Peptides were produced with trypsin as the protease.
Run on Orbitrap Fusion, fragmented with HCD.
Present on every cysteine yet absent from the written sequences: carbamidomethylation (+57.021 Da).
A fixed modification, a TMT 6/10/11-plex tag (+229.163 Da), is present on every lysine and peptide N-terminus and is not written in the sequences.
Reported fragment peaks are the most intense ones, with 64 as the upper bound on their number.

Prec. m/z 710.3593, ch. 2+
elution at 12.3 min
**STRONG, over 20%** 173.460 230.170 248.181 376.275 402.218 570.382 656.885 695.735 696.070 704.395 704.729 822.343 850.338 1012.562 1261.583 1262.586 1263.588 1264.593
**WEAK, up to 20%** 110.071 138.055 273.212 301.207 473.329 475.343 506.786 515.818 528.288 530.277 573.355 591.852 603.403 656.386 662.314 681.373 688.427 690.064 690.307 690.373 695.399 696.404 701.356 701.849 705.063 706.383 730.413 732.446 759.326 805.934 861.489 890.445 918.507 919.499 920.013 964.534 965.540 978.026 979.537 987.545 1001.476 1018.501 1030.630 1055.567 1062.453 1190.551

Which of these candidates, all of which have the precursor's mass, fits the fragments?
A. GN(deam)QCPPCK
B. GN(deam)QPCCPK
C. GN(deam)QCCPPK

Answer: C
Totals of matched b and y ions: 7 for A, 6 for B and 10 for C.

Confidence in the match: confident, 98%
Assigned peaks: intact tag = 230.170, y1 = 376.275, b2 = 402.218, y2 = 473.329, b3 = 530.277, y3 = 570.382, a4 = 662.314, b4 = 690.307, precursor-H2O++ = 701.356, precursor-NH3++ = 701.849, y4 = 730.413, a5 = 822.343, b5 = 850.338, y5 = 890.445, y6-NH3 = 1001.476, y6 = 1018.501